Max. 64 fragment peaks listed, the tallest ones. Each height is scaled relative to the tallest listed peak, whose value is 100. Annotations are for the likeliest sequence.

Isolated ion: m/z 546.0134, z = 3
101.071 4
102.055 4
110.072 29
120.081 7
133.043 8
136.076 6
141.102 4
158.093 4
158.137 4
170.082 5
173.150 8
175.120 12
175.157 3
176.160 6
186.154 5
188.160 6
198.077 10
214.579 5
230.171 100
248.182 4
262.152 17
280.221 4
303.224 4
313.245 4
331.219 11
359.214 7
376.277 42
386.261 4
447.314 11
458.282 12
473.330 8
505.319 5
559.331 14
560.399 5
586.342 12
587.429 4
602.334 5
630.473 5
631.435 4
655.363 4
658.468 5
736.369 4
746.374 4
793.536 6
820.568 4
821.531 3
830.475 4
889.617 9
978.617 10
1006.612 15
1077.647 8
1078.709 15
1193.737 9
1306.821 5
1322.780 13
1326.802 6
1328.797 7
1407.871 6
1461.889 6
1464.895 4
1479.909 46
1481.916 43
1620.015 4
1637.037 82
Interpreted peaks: 376.277 [y1 +K[TMT6plex]]; 820.568 [y3 +SK[TMT6plex]]; 331.219 [b1 +[TMT6plex]-T]; 559.331 [b3 +ID]; 303.224 [a1]; 230.171 [cleaved tag]
Suggested sequence: [TMT6plex]-TIDASVSK[TMT6plex]K[TMT6plex]
Conf.: 0.90
Molecular formula: C64[13C]12H133N14[15N]3O21; Bonds covered: 4 of 8; Protein's organism: Homo sapiens; Measured neutral mass: 1635.018 Da; Residues whose order the peaks leave open: I2-D3, A4-V6, S7-K8

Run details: The specimen is from Homo sapiens. Experimental condition: strain: iPSC line with NKX2-1 GFP and SFTPC tdTomato reporters; material: iPSC-derived alveolar epithelial type 2 cells; genotype: doxycycline-inducible KRAS G12D in AAVS1; extract: whole proteome; tmt mix: doxycycline vs vehicle. Digest: trypsin. Note that the instrument was Q Exactive HF-X. The peak lists were processed by MaxQuant, which moves fragments of known charge to their 1+ m/z.